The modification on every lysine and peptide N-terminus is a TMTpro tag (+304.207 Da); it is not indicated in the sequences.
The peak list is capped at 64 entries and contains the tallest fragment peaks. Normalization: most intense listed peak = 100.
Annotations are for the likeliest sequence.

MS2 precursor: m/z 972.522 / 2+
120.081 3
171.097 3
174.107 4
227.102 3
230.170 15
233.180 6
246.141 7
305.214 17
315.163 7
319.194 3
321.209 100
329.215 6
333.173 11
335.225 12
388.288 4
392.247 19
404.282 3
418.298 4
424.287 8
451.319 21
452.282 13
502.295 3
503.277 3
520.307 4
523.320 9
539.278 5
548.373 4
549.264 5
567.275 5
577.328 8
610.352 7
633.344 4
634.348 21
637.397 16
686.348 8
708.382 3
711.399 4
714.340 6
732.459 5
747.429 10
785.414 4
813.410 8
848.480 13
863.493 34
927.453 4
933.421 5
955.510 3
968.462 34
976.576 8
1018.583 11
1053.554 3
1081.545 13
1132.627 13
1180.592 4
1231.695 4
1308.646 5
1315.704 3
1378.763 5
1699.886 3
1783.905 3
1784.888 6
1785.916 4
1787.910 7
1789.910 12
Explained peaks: 451.32 y1 +K; 637.40 y2 +W; 863.49 y4 +PE; 976.58 y5 +L; 452.28 b1 +F; 523.32 b2 +A; 610.35 b3 +S; 968.46 b6 +END; 1081.55 b7 +L; 424.29 a1; 1053.55 a7; 120.08 Imm-F; 305.21 intact tag
Candidate sequences:
  FASENDLPEWK | very strong
Mods: only the fixed ones
Formula: C77[13C]14H136N16[15N]4O26
Calculated monoisotopic mass: 1943.0286 Da
Measured neutral mass: 1943.029 Da
Order not fixed by the main ion series: E4-D6, P8-E9

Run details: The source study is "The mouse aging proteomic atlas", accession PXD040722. Species: Mus musculus. Conditions of this sample: strain: C57BL/6J; genotype: wild type; mixed in run: ages 6, 15, 24 and 30 months. Digestion of the proteins employed trypsin. The mass spectrometer was Orbitrap Fusion Lumos.